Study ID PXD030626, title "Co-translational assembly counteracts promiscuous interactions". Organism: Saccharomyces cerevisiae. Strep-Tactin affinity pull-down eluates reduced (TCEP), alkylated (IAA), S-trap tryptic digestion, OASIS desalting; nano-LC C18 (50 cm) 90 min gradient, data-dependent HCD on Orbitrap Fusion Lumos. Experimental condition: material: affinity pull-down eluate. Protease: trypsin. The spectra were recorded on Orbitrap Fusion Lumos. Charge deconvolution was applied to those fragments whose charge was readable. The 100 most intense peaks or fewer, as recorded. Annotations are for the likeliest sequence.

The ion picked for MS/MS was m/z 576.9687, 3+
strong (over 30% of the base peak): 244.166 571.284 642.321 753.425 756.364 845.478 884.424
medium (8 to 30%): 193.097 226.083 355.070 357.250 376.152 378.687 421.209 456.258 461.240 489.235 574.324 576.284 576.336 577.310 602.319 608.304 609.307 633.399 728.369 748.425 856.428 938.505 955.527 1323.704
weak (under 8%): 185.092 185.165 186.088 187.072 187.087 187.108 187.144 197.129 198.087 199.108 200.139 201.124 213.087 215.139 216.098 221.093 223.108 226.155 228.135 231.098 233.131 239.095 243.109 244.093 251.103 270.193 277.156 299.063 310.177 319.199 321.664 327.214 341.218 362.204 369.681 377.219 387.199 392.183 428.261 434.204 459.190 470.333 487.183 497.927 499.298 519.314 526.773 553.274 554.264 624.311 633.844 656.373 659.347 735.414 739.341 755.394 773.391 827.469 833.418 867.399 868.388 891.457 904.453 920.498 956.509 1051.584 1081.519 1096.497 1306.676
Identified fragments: 185.092 internal-PD-CO; 186.088 internal-AN; 187.072 internal-GE; 213.087 internal-PD; 226.155 y2-H2O; 243.109 internal-NQ; 244.166 y2; 270.193 b2; 277.156 internal-YL; 321.664 b6++; 327.214 b3; 357.250 y3; 369.681 b7-H2O++; 376.152 internal-PDY; 378.687 b7++; 392.183 internal-DYL; 428.261 a4; 434.204 b8-NH3++; 456.258 b4; 470.333 y4; 489.235 internal-PDYL; 553.274 b5-H2O; 571.284 b5; 602.319 internal-PDYLL; 624.311 b6-H2O; 633.399 y5; 642.321 b6; 728.369 a7; 739.341 b7-NH3; 748.425 y6; 756.364 b7; 827.469 y7-H2O; 845.478 y7; 856.428 a8; 867.399 b8-NH3; 884.424 b8; 955.527 y8-H2O; 956.509 y8-NH3; 1096.497 b10
Sequence: RIGEDANQPDYLLPK
Certainty: confident
Modifications: none
Precursor mass error: +0.0 ppm
Explained intensity: 61%
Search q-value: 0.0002
Taxon: Saccharomyces cerevisiae
Order taken from the database: R1-I2, P14-K15